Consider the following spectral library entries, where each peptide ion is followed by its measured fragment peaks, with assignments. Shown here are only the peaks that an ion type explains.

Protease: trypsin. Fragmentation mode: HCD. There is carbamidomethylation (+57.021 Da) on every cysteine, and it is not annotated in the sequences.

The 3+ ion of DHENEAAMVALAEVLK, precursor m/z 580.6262
143.118 : 1.5% int(VA-CO); 147.113 : 8.7% y1; 157.134 : 8.6% int(AL-CO)
171.113 : 4.2% int(VA); 185.128 : 11.3% int(AL); 201.088 : 8.2% int(EA)
201.123 : 8.5% int(EV-CO); 203.120 : 7.2% int(MV-CO); 229.118 : 4.0% int(EV)
231.117 : 2.8% int(MV); 253.093 : 11.5% b2; 256.165 : 4.5% int(ALA)
260.197 : 11.2% y2; 284.197 : 2.9% int(VAL); 300.155 : 14.2% int(AEV)
313.114 : 1.7% b5²⁺; 314.171 : 8.0% int(LAE); 348.634 : 4.1% b6²⁺
355.233 : 1.7% int(VALA); 359.265 : 11.7% y3; 364.125 : 2.8% b3-H2O
382.136 : 11.9% b3; 384.150 : 7.0% b7²⁺; 385.208 : 11.2% int(ALAE)
413.236 : 7.8% int(LAEV); 449.671 : 1.7% b8²⁺; 450.174 : 1.9% b8²⁺ M+1
488.308 : 8.4% y4; 496.177 : 6.8% b4; 499.207 : 3.6% b9²⁺
559.345 : 32.4% y5; 597.228 : 3.8% a5; 607.214 : 1.6% b5-H2O
625.221 : 29.8% b5; 672.428 : 38.1% y6; 678.251 : 3.6% b6-H2O
679.238 : 4.7% b6-NH3; 696.257 : 37.9% b6; 739.303 : 7.2% a7
743.467 : 64.9% y7; 749.283 : 5.9% b7-H2O; 750.275 : 7.6% b7-NH3
767.295 : 100.0% b7; 842.535 : 21.9% y8; 870.339 : 4.8% a8
881.318 : 4.8% b8-NH3; 898.337 : 45.1% b8; 973.572 : 6.3% y9
997.402 : 5.5% b9; 1068.438 : 5.3% b10
Conf.: 99%